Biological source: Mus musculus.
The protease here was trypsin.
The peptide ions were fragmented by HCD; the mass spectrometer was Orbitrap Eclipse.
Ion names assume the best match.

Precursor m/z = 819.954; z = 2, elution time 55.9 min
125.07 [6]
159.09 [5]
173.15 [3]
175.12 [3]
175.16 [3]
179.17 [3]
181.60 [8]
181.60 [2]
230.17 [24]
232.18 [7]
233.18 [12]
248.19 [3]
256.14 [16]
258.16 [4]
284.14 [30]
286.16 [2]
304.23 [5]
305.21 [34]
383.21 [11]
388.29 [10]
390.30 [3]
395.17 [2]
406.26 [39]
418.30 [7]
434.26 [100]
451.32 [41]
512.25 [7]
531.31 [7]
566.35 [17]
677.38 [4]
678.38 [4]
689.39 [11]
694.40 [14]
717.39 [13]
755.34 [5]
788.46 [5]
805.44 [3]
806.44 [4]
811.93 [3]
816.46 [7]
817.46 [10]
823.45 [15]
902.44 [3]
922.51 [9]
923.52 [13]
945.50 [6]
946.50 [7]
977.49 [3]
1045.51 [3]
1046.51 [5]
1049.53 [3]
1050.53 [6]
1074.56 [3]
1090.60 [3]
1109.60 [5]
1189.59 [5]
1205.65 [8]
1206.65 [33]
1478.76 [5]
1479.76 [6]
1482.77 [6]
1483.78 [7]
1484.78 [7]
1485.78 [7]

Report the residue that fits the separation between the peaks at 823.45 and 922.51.
A difference of 99.06 is observed; it matches valine (V), residue mass 99.07.

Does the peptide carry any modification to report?
Yes, specifically a TMTpro tag on the N-terminus and a TMTpro tag on K8.

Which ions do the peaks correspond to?
- immonium W, 159.09
- internal PW-CO, 256.14
- internal WV-CO, 258.16
- internal PW, 284.14
- internal WV, 286.16
- intact tag, 305.21
- internal PWV, 383.21
- a1, 406.26
- b1, 434.26
- y1, 451.32
- internal PWVE, 512.25
- b2, 531.31
- y2, 566.35
- y3-NH3, 677.38
- a3, 689.39
- y3, 694.40
- b3, 717.39
- internal PWVEQD, 755.34
- a4, 788.46
- y4-H2O, 805.44
- b4, 816.46
- y4, 823.45
- y5, 922.51
- b5, 945.50
- b5 13C, 946.50
- y7, 1205.65

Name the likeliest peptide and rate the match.
[TMTpro]-EPWVEQDK[TMTpro], 99%

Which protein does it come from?
4-hydroxyphenylpyruvate dioxygenase (Hpd, P49429), residues 120 to 127.

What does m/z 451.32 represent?
The peak at m/z 451.32 is assigned to y1, which represents the last residue (K), charge 1+.

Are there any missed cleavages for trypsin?
No.

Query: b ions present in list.
b1, b2, b3, b4 and b5.